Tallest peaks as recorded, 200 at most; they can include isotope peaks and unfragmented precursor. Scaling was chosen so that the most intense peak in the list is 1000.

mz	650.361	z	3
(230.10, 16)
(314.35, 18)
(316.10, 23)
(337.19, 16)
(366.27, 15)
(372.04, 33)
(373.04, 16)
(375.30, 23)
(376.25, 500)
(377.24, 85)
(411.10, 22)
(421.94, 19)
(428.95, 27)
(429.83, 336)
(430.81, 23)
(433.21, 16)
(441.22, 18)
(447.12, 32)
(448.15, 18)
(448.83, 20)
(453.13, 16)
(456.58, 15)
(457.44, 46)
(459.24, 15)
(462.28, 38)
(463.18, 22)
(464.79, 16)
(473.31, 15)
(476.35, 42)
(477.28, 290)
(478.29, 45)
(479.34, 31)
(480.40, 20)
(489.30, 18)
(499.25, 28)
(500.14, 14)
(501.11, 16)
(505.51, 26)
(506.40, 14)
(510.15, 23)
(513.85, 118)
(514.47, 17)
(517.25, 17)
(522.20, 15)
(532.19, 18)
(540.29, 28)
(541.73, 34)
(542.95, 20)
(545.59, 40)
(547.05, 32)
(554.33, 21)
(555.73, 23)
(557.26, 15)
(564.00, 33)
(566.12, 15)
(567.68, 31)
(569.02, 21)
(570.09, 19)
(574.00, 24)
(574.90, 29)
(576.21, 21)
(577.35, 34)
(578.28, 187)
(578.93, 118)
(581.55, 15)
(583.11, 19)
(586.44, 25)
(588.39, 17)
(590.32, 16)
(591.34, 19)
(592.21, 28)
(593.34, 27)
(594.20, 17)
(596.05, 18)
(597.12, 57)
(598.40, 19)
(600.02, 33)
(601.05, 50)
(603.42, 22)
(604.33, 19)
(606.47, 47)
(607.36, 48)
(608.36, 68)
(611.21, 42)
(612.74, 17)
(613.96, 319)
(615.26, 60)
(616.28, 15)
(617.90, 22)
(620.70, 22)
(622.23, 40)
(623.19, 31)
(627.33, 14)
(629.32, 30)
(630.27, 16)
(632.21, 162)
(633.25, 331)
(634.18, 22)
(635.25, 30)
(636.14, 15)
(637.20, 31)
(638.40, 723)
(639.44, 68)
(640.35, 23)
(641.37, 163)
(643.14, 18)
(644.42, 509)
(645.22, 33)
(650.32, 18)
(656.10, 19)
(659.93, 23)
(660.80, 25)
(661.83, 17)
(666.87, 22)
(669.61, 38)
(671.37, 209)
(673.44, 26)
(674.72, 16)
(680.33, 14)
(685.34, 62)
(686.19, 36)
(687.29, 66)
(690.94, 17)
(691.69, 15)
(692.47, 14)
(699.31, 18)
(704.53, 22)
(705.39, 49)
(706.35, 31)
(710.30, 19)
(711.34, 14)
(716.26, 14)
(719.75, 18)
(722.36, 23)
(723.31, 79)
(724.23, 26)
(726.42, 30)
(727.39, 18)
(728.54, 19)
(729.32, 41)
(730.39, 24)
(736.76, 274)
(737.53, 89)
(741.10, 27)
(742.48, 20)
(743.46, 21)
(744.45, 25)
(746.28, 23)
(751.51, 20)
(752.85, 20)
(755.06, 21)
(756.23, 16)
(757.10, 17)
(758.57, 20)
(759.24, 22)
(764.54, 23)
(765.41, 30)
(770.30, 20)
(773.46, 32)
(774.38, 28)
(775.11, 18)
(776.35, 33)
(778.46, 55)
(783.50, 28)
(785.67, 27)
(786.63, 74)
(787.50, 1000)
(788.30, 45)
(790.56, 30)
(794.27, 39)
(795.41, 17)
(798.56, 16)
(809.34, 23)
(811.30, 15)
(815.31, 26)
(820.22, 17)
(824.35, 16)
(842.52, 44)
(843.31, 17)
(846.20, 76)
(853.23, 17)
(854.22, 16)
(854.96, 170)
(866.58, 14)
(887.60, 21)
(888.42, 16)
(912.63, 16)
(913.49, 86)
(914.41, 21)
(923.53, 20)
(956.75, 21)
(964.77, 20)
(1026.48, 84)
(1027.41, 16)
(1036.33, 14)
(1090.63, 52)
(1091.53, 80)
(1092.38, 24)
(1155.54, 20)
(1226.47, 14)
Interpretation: (tmt)-EEQILALEADMTK(tmt)
Reliability: 99%
Matched intensity: 39%
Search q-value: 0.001
From protein: Angiomotin-like protein 2 (AMOTL2, Q9Y2J4)
Residues: 556-568
Taxon: Homo sapiens
Precursor neutral mass: 1948.061 Da
Order not fixed by the main ion series: E1-I4
Interpreted peaks: 376.25 = y1; 377.24 = y1 isotope; 477.28 = y2; 478.29 = y2 isotope; 513.85 = b7++; 578.28 = b8++; 608.36 = y3; 613.96 = b9++; 644.42 = precursor-H2O+++; 671.37 = b10++; 723.31 = y4; 724.23 = y4 isotope; 729.32 = b4; 730.39 = b4 isotope; 736.76 = b11++; 776.35 = y5-H2O; 787.50 = b12++; 842.52 = b5; 913.49 = b6; 914.41 = b6 isotope; 923.53 = y6; 1026.48 = b7; 1027.41 = b7 isotope

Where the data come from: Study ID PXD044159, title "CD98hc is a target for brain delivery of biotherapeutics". The origin of the sample is Homo sapiens. Proteins were cut into peptides with trypsin. Instrument: Orbitrap Fusion, CID. Fragment masses are of low resolution, good to about 0.5 m/z.